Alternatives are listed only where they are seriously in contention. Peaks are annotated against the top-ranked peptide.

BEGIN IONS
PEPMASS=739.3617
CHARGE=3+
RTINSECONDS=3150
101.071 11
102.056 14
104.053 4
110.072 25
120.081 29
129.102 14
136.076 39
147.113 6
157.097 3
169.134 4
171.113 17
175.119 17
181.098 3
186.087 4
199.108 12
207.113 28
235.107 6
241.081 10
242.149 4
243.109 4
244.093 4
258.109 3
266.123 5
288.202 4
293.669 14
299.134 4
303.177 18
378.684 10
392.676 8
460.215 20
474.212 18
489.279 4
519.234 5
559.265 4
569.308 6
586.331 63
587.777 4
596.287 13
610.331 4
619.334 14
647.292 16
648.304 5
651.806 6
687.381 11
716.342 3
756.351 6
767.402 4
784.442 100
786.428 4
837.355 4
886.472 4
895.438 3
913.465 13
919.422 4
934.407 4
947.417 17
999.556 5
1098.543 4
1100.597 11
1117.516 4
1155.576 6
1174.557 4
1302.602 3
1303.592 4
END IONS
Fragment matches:
immonium Q	101.071
immonium E	102.056
immonium H	110.072
immonium F	120.081
immonium Y	136.076
internal LG	171.113
y1	175.119
internal PT-H2O	181.098
internal GQ	186.087
internal PT	199.108
a2	207.113
b2	235.107
internal GGQ	243.109
internal QE	258.109
internal HQ	266.123
y2	288.202
y5++	293.669
internal PSN	299.134
b6++	392.676
b7++	474.212
y4	489.279
b4	519.234
b9++	559.265
y5-NH3	569.308
y5	586.331
b10++	587.777
b5	647.292
b11++	651.806
y6	687.381
b13-NH3++	756.351
y7-NH3	767.402
y7	784.442
y8	913.465
a7	919.422
b7	947.417
y10	1098.543
b9	1117.516
y11	1155.576
b10	1174.557
b11	1302.602
Candidates:
  SFFHQHYLGGQEPTPSNIR at M+1: 90%
Mods: none; Chemical formula: C100H143N29O29; Theoretical neutral mass: 2214.0606 Da; Bond coverage: 15 of 18; Observed mass: 2215.063 Da (M+1 peak)

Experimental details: The sample material stems from Homo sapiens. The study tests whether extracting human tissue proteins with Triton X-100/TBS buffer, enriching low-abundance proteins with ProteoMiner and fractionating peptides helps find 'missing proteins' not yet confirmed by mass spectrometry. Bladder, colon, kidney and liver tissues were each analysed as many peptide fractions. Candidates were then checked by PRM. Digestion of the proteins employed trypsin. Fragmentation type: HCD.